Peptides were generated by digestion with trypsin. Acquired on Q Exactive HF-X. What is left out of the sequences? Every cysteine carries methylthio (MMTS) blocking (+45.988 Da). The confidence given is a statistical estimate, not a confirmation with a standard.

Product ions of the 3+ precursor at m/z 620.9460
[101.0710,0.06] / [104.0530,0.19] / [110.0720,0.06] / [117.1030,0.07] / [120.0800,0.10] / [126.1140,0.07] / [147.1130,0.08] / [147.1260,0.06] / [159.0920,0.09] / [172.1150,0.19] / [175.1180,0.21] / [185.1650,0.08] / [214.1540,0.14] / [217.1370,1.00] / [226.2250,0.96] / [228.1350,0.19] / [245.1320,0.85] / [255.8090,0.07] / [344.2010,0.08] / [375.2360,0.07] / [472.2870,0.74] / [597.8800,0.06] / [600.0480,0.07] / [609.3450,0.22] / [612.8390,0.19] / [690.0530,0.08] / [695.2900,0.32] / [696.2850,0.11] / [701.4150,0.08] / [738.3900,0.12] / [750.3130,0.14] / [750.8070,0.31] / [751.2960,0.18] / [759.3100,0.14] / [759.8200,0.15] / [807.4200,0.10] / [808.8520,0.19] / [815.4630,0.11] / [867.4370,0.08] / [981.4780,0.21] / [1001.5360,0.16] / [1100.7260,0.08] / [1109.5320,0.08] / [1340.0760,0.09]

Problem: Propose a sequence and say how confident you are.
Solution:
* MLVQCMQDQEHPSIR 99%

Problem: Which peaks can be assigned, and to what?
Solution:
ion	m/z
a2	217.1370
b2	245.1320
y4	472.2870
y11 2+	695.2900
y12-NH3 2+	750.8070
y5	609.3450
y8	981.4780
y1	175.1180
y4-NH3 2+	228.1350
y13 2+	808.8520
immonium M	104.0530
y12-H2O 2+	750.3130
y12 2+	759.3100
y6	738.3900
y9	1109.5320
b3	344.2010
y3	375.2360
immonium Q	101.0710
immonium H	110.0720

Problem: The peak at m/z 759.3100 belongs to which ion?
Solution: For m/z 759.3100, the assignment is y12 2+: the last 12 residues (QCMQDQEHPSIR), charge 2+.